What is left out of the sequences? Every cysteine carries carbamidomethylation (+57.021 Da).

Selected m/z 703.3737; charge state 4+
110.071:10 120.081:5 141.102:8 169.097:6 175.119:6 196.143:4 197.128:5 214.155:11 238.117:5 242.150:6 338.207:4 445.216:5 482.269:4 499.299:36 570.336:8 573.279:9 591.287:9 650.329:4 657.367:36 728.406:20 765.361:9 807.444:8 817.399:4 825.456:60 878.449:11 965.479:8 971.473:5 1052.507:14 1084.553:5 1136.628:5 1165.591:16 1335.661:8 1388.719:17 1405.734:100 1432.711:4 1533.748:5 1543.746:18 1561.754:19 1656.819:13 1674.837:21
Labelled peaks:
m/z 110.071: immonium H
m/z 120.081: immonium F
m/z 141.102: int. PA-CO
m/z 169.097: int. PA
m/z 175.119: y1+
m/z 197.128: int. PV
m/z 445.216: b4-H2O+
m/z 482.269: y4-NH3+
m/z 499.299: y4+
m/z 570.336: y5+
m/z 573.279: b5-H2O+
m/z 591.287: b5+
m/z 657.367: y6+
m/z 728.406: y7+
m/z 807.444: y8-H2O+
m/z 825.456: y8+
m/z 1405.734: p++
m/z 1533.748: a14+
m/z 1543.746: b14-H2O+
m/z 1561.754: b14+
m/z 1656.819: b15-H2O+
m/z 1674.837: b15+
Sequences that fit:
  EPHVQPVAGTNFFHIPLTPASAPQVR	very likely
Mods: none
Chemical formula: C129H196N36O35
Theoretical neutral mass: 2809.4664 Da
Precursor mass error: -0.2 ppm
Share of listed intensity explained: 75%
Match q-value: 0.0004
Neutral mass: 2809.466 Da
Order not shown by the fragments: E1-Q5, P6-H14, P16-T18, P23-V25

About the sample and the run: The protease here was trypsin. Instrument used: Orbitrap Fusion Lumos.